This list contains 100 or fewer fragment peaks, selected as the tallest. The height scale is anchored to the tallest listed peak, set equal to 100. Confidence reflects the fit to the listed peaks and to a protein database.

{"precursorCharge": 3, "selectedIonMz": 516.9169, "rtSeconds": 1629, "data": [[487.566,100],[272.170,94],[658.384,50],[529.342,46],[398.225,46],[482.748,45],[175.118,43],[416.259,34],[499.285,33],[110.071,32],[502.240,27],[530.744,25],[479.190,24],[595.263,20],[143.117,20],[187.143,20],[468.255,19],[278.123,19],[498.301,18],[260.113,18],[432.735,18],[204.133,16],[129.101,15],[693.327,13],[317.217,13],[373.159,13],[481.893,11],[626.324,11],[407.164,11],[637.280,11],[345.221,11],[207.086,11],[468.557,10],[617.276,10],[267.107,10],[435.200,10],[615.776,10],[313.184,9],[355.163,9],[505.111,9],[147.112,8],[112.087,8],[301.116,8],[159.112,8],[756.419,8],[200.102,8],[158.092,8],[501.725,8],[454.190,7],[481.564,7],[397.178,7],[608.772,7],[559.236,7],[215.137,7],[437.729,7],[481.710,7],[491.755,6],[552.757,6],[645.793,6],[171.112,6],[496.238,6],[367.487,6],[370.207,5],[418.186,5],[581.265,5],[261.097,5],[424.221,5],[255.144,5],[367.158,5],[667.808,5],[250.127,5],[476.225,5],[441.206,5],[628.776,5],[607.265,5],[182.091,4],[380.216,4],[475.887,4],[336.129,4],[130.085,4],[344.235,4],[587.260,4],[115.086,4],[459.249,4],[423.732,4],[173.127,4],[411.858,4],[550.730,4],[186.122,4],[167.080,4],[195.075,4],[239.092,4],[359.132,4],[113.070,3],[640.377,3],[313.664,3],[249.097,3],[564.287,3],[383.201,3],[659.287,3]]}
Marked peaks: 175.118: y1 +R, 272.170: y2 +P, 626.324: y5 +PQE, 313.664: y5 2+, 617.276: y10 2+, 411.858: y10 3+, 667.808: y11 2+ +T, 215.137: b2 +TL, 158.092: y1-NH3, 255.144: y2-NH3, 383.201: y3-H2O, 501.725: y8-H2O 2+, 559.236: y9-NH3 2+, 608.772: y10-NH3 2+, 659.287: y11-NH3 2+, 187.143: a2, 112.087: R-NH3 immonium
ID: TLTVNEARPQEPR and a calcium ion in place of two protons (+37.947 Da), position not fixed by the fragments 40%
Measured neutral mass: 1547.729 Da

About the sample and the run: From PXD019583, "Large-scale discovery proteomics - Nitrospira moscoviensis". The sample is from Nitrospira moscoviensis. The sample: run type: fraction series; strain: M-1; genome: NZ_CP011801.1; material: cells; medium: NOB mineral salts medium with nitrite; setting: membrane bioreactor, steady state; extract: soluble protein fraction, high pH reversed-phase fractionated; fraction: high pH fraction 2. Peptides were generated by digestion with trypsin. Note that the instrument was Q Exactive.